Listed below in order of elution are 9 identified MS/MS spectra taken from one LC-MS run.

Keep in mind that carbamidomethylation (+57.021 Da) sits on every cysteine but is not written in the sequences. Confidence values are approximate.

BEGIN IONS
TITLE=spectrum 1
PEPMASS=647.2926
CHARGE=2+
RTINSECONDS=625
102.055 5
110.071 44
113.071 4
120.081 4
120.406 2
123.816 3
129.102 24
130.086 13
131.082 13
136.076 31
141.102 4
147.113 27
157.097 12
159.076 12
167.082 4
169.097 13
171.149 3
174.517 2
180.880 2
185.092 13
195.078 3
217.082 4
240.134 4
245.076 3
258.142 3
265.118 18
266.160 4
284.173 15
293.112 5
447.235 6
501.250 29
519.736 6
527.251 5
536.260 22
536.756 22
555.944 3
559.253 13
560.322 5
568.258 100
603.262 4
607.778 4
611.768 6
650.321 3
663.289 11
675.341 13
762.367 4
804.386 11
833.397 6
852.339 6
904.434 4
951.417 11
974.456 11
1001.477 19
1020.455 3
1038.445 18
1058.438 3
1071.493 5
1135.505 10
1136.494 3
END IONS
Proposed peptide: ASPSM[Oxidation]EDLYHK (confident)
Elemental formula: C55H84N14O20S; Share of listed intensity explained: 70%; Bonds covered: 10 of 10; Stretches of unproven order: none
Annotated peaks: 568.258 (y9(2+)), 110.071 (Imm-H), 136.076 (Imm-Y), 147.113 (y1), 129.102 (y1-H2O), 536.260 (y9-CH4SO(2+)), 1038.445 (y8), 284.173 (y2), 131.082 (a2), 675.341 (y5), 185.092 (internal SP), 559.253 (y9-H2O(2+)), 130.086 (y1-NH3), 159.076 (b2), 157.097 (internal SP-CO), 951.417 (y7), 804.386 (y6), 974.456 (y8-CH4SO), 1135.505 (y9), 447.235 (y3), 611.768 (y10(2+)), 519.736 (y8(2+)), 560.322 (y4), 102.055 (Imm-E), 167.082 (internal SP-H2O), 603.262 (y10-NH3(2+)), 217.082 (internal ED-CO), 266.160 (y2-H2O), 1020.455 (y8-H2O), 245.076 (internal ED)

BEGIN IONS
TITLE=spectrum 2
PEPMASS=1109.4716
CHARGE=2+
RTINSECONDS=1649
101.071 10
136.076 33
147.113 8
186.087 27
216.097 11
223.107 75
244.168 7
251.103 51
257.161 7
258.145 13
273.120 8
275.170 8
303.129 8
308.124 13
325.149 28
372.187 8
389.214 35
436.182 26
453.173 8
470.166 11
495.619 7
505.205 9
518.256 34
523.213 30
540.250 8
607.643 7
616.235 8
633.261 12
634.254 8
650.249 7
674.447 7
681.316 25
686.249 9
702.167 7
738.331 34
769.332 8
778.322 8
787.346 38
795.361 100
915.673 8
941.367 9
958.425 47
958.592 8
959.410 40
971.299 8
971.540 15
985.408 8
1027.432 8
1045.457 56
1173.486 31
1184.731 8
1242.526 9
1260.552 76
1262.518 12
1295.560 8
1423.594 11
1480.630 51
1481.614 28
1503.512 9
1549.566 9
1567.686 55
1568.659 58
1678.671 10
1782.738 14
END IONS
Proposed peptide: SYGQSQSGYSQSYGGYENQK (confident)
Elemental formula: C94H132N26O37; Share of listed intensity explained: 70%; Bonds covered: 16 of 19; Stretches of unproven order: S1-Y2, G8-Y9, S10-Q11
Annotated peaks: 795.361 (y7), 1260.552 (y11), 223.107 (a2), 1045.457 (y9), 1567.686 (y14), 1480.630 (y13), 251.103 (b2), 958.425 (y8), 389.214 (y3), 738.331 (y6), 518.256 (y4), 136.076 (Imm-Y), 1173.486 (b11), 523.213 (b5), 186.087 (internal GQ), 436.182 (b4), 681.316 (y5), 1782.738 (y16), 308.124 (b3), 258.145 (y2-NH3), 633.261 (b6-H2O), 216.097 (internal QS), 1423.594 (b13), 1678.671 (y15-NH3), 101.071 (Imm-Q), 505.205 (b5-H2O), 941.367 (b9-NH3), 303.129 (internal SQS), 275.170 (y2), 634.254 (b6-NH3), 273.120 (internal GQS), 147.113 (y1), 372.187 (y3-NH3), 257.161 (y2-H2O)

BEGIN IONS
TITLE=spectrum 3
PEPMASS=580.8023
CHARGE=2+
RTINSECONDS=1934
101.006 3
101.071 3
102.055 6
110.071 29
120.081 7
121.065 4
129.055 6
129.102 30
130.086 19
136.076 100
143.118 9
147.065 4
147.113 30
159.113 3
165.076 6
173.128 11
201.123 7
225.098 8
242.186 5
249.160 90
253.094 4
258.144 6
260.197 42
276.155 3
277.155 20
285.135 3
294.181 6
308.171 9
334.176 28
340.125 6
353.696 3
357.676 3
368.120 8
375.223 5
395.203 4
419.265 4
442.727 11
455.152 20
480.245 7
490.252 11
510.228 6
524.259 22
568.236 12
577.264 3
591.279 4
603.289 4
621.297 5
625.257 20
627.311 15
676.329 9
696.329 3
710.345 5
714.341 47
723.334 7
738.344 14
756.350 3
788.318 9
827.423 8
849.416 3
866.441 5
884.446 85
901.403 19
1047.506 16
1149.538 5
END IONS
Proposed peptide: LYGISHDDLK (confident)
Elemental formula: C52H81N13O17; Share of listed intensity explained: 79%; Bonds covered: 9 of 9; Stretches of unproven order: none
Annotated peaks: 136.076 (Imm-Y), 249.160 (a2), 884.446 (y8), 714.341 (y6), 260.197 (y2), 147.113 (y1), 129.102 (y1-H2O), 110.071 (Imm-H), 334.176 (b3), 524.259 (y9(2+)), 455.152 (internal SHDD), 277.155 (b2), 901.403 (b8), 130.086 (y1-NH3), 1047.506 (y9), 627.311 (y5), 490.252 (y4), 442.727 (y8(2+)), 173.128 (internal IS-CO), 368.120 (internal HDD), 225.098 (internal SH), 827.423 (y7), 201.123 (internal IS), 258.144 (internal GIS), 340.125 (internal SHD), 866.441 (y8-H2O), 375.223 (y3), 242.186 (y2-H2O), 253.094 (internal HD), 395.203 (internal GISH), 357.676 (y6(2+)), 696.329 (y6-H2O)

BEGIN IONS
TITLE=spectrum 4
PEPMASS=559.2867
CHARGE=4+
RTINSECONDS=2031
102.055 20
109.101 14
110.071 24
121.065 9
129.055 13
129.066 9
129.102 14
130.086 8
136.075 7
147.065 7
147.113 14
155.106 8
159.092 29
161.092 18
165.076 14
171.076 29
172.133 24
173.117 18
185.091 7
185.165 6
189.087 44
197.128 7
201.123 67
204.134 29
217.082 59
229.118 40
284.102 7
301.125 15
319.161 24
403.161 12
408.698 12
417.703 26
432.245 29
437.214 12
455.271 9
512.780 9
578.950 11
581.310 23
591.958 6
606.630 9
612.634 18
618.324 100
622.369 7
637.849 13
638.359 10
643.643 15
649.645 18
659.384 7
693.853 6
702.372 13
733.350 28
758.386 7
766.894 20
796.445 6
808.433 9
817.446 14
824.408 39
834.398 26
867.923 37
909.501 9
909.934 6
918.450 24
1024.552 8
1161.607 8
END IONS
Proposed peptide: [Acetyl]-KVETSDEEIHDLHQRIDK (fairly confident)
Elemental formula: C94H152N28O35; Share of listed intensity explained: 29%; Bonds covered: 12 of 17; Stretches of unproven order: K1-E3, Q14-D17
Annotated peaks: 824.408 (y13(2+)), 867.923 (y14(2+)), 918.450 (y15(2+)), 110.071 (Imm-H), 581.310 (y9(2+)), 766.894 (y12(2+)), 102.055 (Imm-E), 612.634 (y15(3+)), 129.102 (y1-H2O), 147.113 (y1), 702.372 (y11(2+)), 637.849 (y10(2+)), 578.950 (y14(3+)), 455.271 (y7(2+)), 512.780 (y8(2+)), 1161.607 (y9), 1024.552 (y8), 130.086 (y1-NH3), 758.386 (y12-NH3(2+)), 659.384 (y5), 693.853 (y11-NH3(2+)), 796.445 (y6), 909.934 (y15-NH3(2+))

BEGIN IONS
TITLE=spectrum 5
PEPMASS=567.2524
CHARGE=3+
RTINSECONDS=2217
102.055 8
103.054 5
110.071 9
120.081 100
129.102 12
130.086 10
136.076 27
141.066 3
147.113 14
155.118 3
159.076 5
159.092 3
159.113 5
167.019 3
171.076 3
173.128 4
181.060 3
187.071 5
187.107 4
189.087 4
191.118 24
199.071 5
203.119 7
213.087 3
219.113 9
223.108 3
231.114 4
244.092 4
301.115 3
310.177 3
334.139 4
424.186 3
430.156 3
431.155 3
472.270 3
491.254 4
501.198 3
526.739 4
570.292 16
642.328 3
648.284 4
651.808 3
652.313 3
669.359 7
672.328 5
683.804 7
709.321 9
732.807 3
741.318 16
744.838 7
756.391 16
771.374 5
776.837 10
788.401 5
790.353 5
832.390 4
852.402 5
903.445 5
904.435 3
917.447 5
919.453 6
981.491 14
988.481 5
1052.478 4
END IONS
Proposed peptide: FADANEAESWM[Oxidation]REK (confident)
Elemental formula: C72H106N20O26S; Share of listed intensity explained: 59%; Bonds covered: 7 of 13; Stretches of unproven order: N5-E6, A7-E8, S9-E13
Annotated peaks: 120.081 (Imm-F), 191.118 (a2), 741.318 (y12(2+)), 147.113 (y1), 129.102 (y1-H2O), 130.086 (y1-NH3), 776.837 (y13(2+)), 709.321 (y12-CH4SO(2+)), 219.113 (b2), 102.055 (Imm-E), 683.804 (y11(2+)), 744.838 (y13-CH4SO(2+)), 187.071 (internal AD), 788.401 (y6-CH4SO), 852.402 (y6), 159.076 (internal AD-CO), 917.447 (y7-CH4SO), 988.481 (y8-CH4SO), 334.139 (b3), 1052.478 (y8), 244.092 (internal NE), 648.284 (y10(2+)), 526.739 (y8(2+)), 301.115 (internal DAN), 430.156 (internal DANE), 159.092 (Imm-W), 652.313 (y11-CH4SO(2+)+i), 732.807 (y12-NH3(2+)), 651.808 (y11-CH4SO(2+))

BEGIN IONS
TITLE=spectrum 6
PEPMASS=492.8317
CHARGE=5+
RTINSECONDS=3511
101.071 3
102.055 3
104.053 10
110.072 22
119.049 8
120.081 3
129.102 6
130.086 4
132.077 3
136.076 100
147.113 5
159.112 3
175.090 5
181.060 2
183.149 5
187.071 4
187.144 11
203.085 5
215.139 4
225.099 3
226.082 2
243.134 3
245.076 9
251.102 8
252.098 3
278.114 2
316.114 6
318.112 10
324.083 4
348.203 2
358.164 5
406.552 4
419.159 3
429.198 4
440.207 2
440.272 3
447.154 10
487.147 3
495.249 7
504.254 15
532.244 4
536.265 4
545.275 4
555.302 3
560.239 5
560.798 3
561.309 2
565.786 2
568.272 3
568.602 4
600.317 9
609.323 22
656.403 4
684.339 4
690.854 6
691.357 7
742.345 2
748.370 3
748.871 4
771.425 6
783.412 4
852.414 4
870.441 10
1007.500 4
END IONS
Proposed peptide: MADELYNQDYPIHSVEDRHK (confident)
Elemental formula: C106H158N30O36S; Share of listed intensity explained: 79%; Bonds covered: 15 of 19; Stretches of unproven order: M1-A2, Y6-Q8, R18-H19
Annotated peaks: 136.076 (Imm-Y), 609.323 (y10(2+)), 110.072 (Imm-H), 504.254 (y8(2+)), 870.441 (y7), 447.154 (b4), 104.053 (Imm-M), 318.112 (b3), 245.076 (internal DE), 600.317 (y10-H2O(2+)), 495.249 (y8-H2O(2+)), 691.357 (y11(2+)+i), 690.854 (y11(2+)), 129.102 (y1-H2O), 316.114 (internal ADE), 560.239 (b5), 147.113 (y1), 358.164 (internal DEL), 203.085 (b2), 175.090 (a2), 684.339 (y5), 1007.500 (y8), 406.552 (y10(3+)), 429.198 (internal ADEL), 187.071 (internal AD), 130.086 (y1-NH3), 532.244 (a5), 783.412 (y6), 215.139 (internal EL-CO), 748.871 (y12(2+)+i), 748.370 (y12(2+)), 560.798 (y9(2+)), 102.055 (Imm-E), 419.159 (a4), 555.302 (y4), 440.272 (y3), 243.134 (internal EL), 101.071 (Imm-Q), 225.099 (internal HS), 278.114 (internal YN), 348.203 (internal PIH)

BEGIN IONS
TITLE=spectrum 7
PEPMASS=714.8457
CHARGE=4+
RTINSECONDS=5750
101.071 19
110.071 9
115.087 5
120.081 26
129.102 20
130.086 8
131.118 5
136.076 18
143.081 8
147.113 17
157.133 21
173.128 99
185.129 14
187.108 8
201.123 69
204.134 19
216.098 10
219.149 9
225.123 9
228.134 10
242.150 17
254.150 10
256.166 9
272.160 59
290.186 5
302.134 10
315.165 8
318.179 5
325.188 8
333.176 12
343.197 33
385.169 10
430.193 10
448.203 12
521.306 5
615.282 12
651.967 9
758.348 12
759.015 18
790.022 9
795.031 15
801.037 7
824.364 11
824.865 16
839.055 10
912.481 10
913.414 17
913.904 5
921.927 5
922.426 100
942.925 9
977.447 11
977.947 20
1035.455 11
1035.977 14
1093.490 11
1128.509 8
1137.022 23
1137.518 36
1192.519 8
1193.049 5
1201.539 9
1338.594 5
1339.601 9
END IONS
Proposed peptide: SLAALQSDVQPVGHDYVEEVRN[Deamidated]DEGK (confident)
Elemental formula: C121H190N34O46; Share of listed intensity explained: 78%; Bonds covered: 11 of 25; Stretches of unproven order: S1-L2, S7-Q10, P11-V12, G13-N22
Annotated peaks: 922.426 (y16(2+)), 173.128 (a2), 201.123 (b2), 272.160 (b3), 1137.518 (y20(2+)+i), 343.197 (b4), 1137.022 (y20(2+)), 157.133 (internal LA-CO), 129.102 (y1-H2O), 977.947 (y17-NH3(2+)), 204.134 (y2), 101.071 (Imm-Q), 136.076 (Imm-Y), 242.150 (internal LQ), 913.414 (y16-H2O(2+)), 147.113 (y1), 824.865 (y14(2+)+i), 185.129 (internal LA), 615.282 (y16(3+)), 758.348 (y20(3+)), 333.176 (y3), 448.203 (y4), 824.364 (y14(2+)), 977.447 (y17-H2O(2+)), 254.150 (b3-H2O), 302.134 (internal SDV), 430.193 (y4-H2O), 228.134 (internal VQ), 216.098 (internal QS), 256.166 (internal LAA), 110.071 (Imm-H), 187.108 (y2-NH3), 130.086 (y1-NH3), 143.081 (internal AA), 325.188 (b4-H2O), 1128.509 (y20-NH3(2+)), 315.165 (y3-H2O), 801.037 (y21(3+)), 115.087 (internal AA-CO), 913.904 (y16-NH3(2+))

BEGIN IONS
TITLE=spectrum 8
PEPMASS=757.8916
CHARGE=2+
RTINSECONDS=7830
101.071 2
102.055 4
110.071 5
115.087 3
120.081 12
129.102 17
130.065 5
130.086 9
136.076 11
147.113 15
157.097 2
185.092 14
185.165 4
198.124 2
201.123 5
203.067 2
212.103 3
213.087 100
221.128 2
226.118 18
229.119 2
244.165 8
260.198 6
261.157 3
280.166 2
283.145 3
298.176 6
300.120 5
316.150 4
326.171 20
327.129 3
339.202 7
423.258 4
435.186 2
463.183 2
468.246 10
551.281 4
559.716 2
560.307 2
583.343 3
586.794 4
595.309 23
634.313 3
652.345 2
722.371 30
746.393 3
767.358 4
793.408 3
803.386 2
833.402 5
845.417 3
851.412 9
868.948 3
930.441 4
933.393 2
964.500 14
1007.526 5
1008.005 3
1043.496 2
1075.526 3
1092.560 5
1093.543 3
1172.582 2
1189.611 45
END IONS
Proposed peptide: PDIPQLEPSDYLK (confident)
Elemental formula: C69H107N15O23; Share of listed intensity explained: 79%; Bonds covered: 9 of 12; Stretches of unproven order: P1-D2, P8-D10
Annotated peaks: 213.087 (b2), 1189.611 (y10), 722.371 (y6), 595.309 (y10(2+)), 326.171 (b3), 226.118 (internal PQ), 129.102 (y1-H2O), 147.113 (y1), 964.500 (y8), 185.092 (a2), 136.076 (Imm-Y), 468.246 (internal PQLE), 130.086 (y1-NH3), 851.412 (y7), 339.202 (internal IPQ), 260.198 (y2), 298.176 (a3), 833.402 (y7-H2O), 201.123 (internal DI-CO), 1092.560 (y9), 300.120 (internal PSD), 586.794 (y10-NH3(2+)), 423.258 (y3), 102.055 (Imm-E), 551.281 (b5), 793.408 (b7), 1075.526 (y9-NH3), 463.183 (internal PSDY), 198.124 (internal PQ-CO), 1172.582 (y10-NH3), 203.067 (internal SD), 101.071 (Imm-Q), 229.119 (internal DI)

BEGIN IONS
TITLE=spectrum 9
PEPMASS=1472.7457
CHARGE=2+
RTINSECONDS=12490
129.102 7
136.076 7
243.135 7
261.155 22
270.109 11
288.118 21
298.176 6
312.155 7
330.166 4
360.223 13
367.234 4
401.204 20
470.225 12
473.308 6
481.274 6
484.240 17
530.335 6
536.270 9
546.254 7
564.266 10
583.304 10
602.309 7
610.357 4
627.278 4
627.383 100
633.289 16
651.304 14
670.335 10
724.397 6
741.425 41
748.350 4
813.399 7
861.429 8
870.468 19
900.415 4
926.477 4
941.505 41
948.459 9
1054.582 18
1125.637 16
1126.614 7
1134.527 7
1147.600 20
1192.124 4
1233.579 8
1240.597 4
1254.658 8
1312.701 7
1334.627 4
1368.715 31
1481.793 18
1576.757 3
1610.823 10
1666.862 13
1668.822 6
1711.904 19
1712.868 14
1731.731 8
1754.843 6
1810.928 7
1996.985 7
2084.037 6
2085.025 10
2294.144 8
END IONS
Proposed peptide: ASELYSPLSGEVTEINEALAENPGLVNK (confident)
Elemental formula: C128H206N32O47; Share of listed intensity explained: 85%; Bonds covered: 23 of 27; Stretches of unproven order: A1-E3, G10-E11, N27-K28
Annotated peaks: 627.383 (y6), 741.425 (y7), 941.505 (y9), 1368.715 (y13), 261.155 (y2), 288.118 (b3), 401.204 (b4), 1147.600 (y22(2+)), 1711.904 (y16), 870.468 (y8), 1054.582 (y10), 1481.793 (y14), 484.240 (internal PLSGE), 1125.637 (y11), 633.289 (b6-H2O), 651.304 (b6), 360.223 (y3), 270.109 (b3-H2O), 583.304 (internal PLSGEV), 1610.823 (y15), 564.266 (b5), 2085.025 (y20+i), 948.459 (b9), 536.270 (a5), 2294.144 (y22), 1233.579 (b12), 1254.658 (y12), 861.429 (b8), 312.155 (internal SEL-H2O), 1996.985 (y19), 1810.928 (y17), 129.102 (y1-H2O), 1134.527 (b11), 546.254 (b5-H2O), 136.076 (Imm-Y), 243.135 (internal EL), 724.397 (y7-NH3), 481.274 (internal PGLVN), 298.176 (internal SPL), 473.308 (y4), 2084.037 (y20), 530.335 (y5), 330.166 (internal SEL), 1334.627 (b13), 610.357 (y6-NH3), 367.234 (internal PGLV), 748.350 (b7), 1576.757 (b15)

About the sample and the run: Biological source: Homo sapiens. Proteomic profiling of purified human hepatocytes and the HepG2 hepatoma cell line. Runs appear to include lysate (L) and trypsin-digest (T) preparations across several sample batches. Recorded for this sample: method: Q Exactive, LC-MS/MS. Fragmentation used: HCD.